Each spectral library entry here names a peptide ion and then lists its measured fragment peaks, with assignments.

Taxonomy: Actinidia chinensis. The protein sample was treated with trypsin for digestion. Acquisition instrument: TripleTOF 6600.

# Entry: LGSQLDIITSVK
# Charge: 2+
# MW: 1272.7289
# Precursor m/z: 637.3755
MZ,Abund,Annotation
101.069,14.3,
102.058,14.3,
120.081,14.3,
143.120,14.3,a2
147.112,21.4,y1
171.116,21.4,b2
173.088,14.3,
174.125,14.3,
187.144,21.4,
216.096,14.3,
235.107,42.8,
246.177,21.4,y2
258.144,21.8,b3
263.099,28.6,
317.162,14.3,
333.213,21.4,y3
366.028,14.3,
377.182,14.3,
386.204,32.3,b4
388.160,14.3,
392.143,21.4,
463.275,14.3,
468.249,28.6,
493.199,14.3,
543.313,21.4,y10-H2O²⁺
543.661,21.4,
547.347,42.8,y5
552.318,21.4,y10²⁺
573.348,14.3,
628.367,21.8,precursor-H2O²⁺
660.431,28.6,y6
756.344,14.7,
775.452,78.6,y7
781.405,42.8,
801.397,14.3,
806.348,14.3,
835.396,28.6,
882.460,28.6,
888.542,100.0,y8
906.453,42.8,
907.439,21.4,
1001.409,14.3,
1011.505,35.7,
1016.610,14.3,y9
1019.528,35.7,
1025.445,14.3,
1043.322,14.3,
1068.588,14.3,
1073.466,42.8,
1087.529,7.1,
1087.603,7.1,
1103.650,14.3,y10
1143.618,14.3,y11-NH3
1160.643,64.3,y11
1376.566,7.1,
1376.665,7.1,
1427.554,14.3,
1495.739,6.3,
Probability correct: 0.90